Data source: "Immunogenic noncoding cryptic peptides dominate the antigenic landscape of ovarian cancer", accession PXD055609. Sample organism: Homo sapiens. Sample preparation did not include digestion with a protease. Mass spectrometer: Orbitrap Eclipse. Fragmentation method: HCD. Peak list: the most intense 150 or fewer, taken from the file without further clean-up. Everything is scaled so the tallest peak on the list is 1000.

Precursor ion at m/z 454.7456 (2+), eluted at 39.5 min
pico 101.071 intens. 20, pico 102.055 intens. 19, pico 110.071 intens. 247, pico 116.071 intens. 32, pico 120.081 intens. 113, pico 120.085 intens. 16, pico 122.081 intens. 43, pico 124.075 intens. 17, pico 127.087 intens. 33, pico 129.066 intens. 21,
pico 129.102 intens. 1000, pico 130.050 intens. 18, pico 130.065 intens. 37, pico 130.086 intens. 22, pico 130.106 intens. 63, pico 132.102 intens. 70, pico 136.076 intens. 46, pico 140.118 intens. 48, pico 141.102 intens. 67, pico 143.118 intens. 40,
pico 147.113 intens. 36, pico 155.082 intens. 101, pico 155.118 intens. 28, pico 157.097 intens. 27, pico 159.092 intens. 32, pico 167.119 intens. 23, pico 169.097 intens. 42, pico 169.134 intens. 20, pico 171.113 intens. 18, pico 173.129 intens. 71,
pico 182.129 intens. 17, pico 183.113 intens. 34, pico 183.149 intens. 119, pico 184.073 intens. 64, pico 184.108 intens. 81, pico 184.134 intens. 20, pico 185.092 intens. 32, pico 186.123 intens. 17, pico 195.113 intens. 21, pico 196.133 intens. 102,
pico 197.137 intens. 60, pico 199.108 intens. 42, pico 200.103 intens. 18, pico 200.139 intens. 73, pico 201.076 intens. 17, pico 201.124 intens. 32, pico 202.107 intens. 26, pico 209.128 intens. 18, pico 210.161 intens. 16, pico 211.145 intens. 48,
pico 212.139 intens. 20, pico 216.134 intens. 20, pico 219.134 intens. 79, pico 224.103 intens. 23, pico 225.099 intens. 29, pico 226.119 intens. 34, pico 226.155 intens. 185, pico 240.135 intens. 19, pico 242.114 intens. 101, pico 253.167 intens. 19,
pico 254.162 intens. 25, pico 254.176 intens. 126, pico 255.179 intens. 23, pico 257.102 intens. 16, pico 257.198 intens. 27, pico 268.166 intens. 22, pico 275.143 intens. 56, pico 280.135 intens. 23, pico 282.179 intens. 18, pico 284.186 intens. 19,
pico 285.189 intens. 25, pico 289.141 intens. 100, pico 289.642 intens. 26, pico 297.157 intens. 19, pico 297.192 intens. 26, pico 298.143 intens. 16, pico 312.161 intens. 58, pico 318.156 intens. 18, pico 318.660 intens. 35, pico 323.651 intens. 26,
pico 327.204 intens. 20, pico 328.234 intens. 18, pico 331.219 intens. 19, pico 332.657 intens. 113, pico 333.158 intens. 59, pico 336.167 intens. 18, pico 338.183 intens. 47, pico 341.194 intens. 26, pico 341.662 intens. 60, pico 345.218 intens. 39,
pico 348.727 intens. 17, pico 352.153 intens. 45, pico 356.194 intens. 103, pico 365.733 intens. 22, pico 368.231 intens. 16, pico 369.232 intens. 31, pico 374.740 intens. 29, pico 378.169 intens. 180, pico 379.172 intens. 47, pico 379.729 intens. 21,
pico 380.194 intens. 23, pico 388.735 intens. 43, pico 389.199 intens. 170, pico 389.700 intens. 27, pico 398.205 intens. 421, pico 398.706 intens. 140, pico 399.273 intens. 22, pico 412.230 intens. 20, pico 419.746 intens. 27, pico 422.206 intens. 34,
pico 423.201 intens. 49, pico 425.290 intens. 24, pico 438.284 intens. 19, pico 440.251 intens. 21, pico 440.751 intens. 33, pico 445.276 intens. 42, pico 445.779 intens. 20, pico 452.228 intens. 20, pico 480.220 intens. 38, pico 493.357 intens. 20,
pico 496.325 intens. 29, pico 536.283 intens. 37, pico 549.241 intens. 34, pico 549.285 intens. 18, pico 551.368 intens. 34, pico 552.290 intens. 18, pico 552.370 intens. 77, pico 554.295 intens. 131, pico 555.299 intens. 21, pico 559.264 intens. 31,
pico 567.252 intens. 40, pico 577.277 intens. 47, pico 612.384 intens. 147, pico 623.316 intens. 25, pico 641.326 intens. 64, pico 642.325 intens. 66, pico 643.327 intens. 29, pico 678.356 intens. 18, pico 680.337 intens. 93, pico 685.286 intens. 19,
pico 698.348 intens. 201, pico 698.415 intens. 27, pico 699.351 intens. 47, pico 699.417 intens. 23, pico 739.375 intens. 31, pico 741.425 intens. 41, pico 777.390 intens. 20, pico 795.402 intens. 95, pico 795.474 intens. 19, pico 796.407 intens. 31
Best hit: LPGSPTHSL (secure, 99%)
Precursor mass error: +0.3 ppm | Explained intensity: 32% | Bond coverage: 7 of 8 | Order not fixed by the main ion series: P5-T6
Marked peaks:
110.071: immonium H
132.102: y1
183.149: a2
201.124: y2-H2O
211.145: b2
219.134: y2
224.103: PGS-H2O internal
242.114: PGS internal
268.166: b3
312.161: y6-H2O++
318.156: PTH-H2O internal
336.167: PTH internal
338.183: y3-H2O
356.194: y3
380.194: b8-H2O++
389.199: b8++
389.700: b8++ M+1
398.205: y8++
398.706: y8++ M+1
423.201: SPTH internal
536.283: y5-H2O
554.295: y5
555.299: y5 M+1
577.277: PGSPTH internal
623.316: y6-H2O
641.326: y6
680.337: y7-H2O
698.348: y7
699.351: y7 M+1
777.390: b8
795.402: y8
796.407: y8 M+1